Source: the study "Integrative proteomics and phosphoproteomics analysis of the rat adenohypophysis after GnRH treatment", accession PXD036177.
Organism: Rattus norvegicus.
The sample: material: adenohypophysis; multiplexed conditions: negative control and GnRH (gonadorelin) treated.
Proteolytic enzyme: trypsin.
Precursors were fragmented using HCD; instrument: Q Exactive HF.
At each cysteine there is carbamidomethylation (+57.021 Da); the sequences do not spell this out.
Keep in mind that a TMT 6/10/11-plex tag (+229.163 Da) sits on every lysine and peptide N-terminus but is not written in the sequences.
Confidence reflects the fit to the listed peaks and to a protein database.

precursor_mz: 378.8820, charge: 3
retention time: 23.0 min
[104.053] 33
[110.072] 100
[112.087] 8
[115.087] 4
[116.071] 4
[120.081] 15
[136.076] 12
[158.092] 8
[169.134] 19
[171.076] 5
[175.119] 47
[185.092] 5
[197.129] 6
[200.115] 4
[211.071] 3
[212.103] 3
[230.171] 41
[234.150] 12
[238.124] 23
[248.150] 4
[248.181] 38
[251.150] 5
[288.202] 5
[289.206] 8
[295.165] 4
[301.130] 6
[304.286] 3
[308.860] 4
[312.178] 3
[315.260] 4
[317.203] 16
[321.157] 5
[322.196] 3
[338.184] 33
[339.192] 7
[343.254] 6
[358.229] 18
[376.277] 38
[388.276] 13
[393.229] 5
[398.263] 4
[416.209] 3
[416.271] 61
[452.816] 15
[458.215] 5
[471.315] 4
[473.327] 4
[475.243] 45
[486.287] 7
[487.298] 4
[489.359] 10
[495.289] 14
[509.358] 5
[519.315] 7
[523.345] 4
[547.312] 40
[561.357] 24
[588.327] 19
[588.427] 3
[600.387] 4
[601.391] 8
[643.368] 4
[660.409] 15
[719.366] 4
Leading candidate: SVMLHYR [confident, 99%]
Modifications: only the fixed ones
Molecular formula: C48[13C]4H84N13[15N]O12S
Calculated mass: 1133.6218 Da
Mass error: +2.1 ppm
Intensity explained: 61%
Protein's organism: Rattus norvegicus
Order not fixed by the main ion series: none
Annotation: immonium H 110.072; b2 416.271; y1 175.119; y3 475.243; intact tag 230.171; b3 547.312; immonium M 104.053; y2 338.184; y3^2 238.124; y4 588.327; b1 317.203; a2 388.276; immonium Y 136.076; y1-NH3 158.092; a1 289.206; immonium R-NH3 112.087; a3 519.315; internal-HY 301.130; y3-NH3 458.215; y2-NH3 321.157; internal-LH 251.150; y5 719.366; b2-H2O 398.263